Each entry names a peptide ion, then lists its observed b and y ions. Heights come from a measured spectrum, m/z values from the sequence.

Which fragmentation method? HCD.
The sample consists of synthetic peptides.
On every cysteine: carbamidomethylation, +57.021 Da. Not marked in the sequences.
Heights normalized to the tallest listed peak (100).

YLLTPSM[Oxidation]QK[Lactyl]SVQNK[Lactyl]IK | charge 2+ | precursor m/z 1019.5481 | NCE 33
147.1128=14 <y1>
260.1969=10 <y2>
277.1547=100 <b2>
390.2387=14 <b3>
460.3130=14 <y3>
491.2864=9 <b4>
574.3559=20 <y4>
702.4145=21 <y5>
774.4085=21 <y12(2+)>
801.4828=13 <y6>
888.5149=49 <y7>
1088.6310=20 <y8>
1216.6896=11 <y9>
1450.7570=7 <y11>
1547.8098=25 <y12>

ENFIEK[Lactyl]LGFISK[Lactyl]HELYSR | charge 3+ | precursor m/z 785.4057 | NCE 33
175.1190=26 <y1>
244.0928=79 <b2>
262.1510=13 <y2>
391.1612=29 <b3>
402.7036=10 <y6(2+)>
425.2143=22 <y3>
502.7616=5 <y7(2+)>
504.2453=3 <b4>
538.2984=25 <y4>
546.2776=19 <y8(2+)>
602.8196=14 <y9(2+)>
633.2878=4 <b5>
667.3409=42 <y5>
676.3539=16 <y10(2+)>
704.8646=66 <y11(2+)>
761.4066=40 <y12(2+)>
804.3999=64 <y6>
833.4039=3 <b6>
861.4647=31 <y13(2+)>
925.9860=30 <y14(2+)>
982.5280=9 <y15(2+)>
1004.5160=16 <y7>
1056.0623=5 <y16(2+)>
1091.5480=100 <y8>
1204.6321=40 <y9>
1351.7004=18 <y10>
1408.7219=77 <y11>
1521.8060=32 <y12>

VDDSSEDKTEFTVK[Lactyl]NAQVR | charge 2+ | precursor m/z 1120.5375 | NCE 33
175.1190=77 <y1>
215.1026=11 <b2>
274.1874=14 <y2>
330.1296=22 <b3>
402.2459=10 <y3>
473.2831=13 <y4>
587.3260=35 <y5>
748.2632=13 <b7>
787.4421=51 <y6>
868.9443=13 <y14(2+)>
886.5105=33 <y7>
987.5582=55 <y8>
1134.6266=61 <y9>
1253.5168=10 <b11>
1263.6692=61 <y10>
1364.7168=100 <y11>
1492.8118=23 <y12>
1607.8387=19 <y13>